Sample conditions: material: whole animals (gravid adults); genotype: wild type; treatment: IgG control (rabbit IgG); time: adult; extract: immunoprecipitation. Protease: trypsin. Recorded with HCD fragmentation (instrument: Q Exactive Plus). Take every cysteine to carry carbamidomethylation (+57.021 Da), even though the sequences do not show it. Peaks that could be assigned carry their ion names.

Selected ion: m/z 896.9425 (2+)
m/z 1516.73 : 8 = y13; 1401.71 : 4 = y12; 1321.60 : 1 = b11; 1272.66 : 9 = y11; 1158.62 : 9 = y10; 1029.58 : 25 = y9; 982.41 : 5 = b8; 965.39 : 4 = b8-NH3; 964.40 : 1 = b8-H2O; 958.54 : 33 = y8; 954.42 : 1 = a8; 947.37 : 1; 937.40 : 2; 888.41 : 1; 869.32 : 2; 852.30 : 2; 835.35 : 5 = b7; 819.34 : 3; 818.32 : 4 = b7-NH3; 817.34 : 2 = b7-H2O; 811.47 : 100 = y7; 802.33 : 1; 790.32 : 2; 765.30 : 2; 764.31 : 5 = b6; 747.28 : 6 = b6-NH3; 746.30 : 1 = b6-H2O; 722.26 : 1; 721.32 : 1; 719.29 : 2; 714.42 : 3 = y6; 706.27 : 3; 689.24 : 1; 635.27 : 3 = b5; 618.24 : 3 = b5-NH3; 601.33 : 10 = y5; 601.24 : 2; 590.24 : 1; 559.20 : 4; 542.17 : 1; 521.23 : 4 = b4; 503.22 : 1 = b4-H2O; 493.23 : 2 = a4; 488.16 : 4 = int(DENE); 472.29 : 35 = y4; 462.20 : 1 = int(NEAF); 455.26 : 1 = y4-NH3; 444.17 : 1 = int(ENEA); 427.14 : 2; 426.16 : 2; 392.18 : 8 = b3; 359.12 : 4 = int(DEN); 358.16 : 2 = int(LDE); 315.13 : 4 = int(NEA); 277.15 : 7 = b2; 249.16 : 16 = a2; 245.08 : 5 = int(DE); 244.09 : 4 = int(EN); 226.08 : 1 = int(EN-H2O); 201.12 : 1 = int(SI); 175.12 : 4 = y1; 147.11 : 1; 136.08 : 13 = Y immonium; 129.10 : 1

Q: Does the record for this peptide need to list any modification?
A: The answer is no.

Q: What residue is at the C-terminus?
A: Arginine, symbol R.

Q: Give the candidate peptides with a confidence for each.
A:
* YLDENEAFPIEPSIR 0.99

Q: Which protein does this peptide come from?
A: Serine palmitoyltransferase 1 (WBGene00114119, A0A2A6CG88, Pristionchus pacificus), residues 427 to 441.